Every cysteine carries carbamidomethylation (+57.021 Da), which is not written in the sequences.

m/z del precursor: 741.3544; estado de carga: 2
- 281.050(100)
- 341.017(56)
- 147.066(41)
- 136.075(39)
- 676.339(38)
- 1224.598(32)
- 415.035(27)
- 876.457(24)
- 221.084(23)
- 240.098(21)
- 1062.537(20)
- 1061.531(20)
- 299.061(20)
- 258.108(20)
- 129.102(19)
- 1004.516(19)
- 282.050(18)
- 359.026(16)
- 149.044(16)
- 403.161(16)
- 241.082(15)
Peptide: EQYGGATVESWVR
P(correct): 0.90
Other possibilities: -
PTMs: none; Chemical formula: C65H96N18O22; Error: -0.3 ppm; Precursor neutral mass: 1480.694 Da; Residues whose order the peaks leave open: E1-Q2, G5-A6, T7-V8, E9-R13
Ions assigned: 676.339 is y5; 876.457 is y7; 1004.516 is y9; 1061.531 is y10; 1224.598 is y11; 258.108 is b2; 240.098 is b2-H2O; 241.082 is b2-NH3; 403.161 is b3-H2O; 136.075 is Imm-Y; 1062.537 is y10+i

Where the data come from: Sample details: material: biological traces on historical clothing; extract: SDS-PAGE single band, trypsin digest. Proteins were cut into peptides with trypsin. MS used: Orbitrap Astral.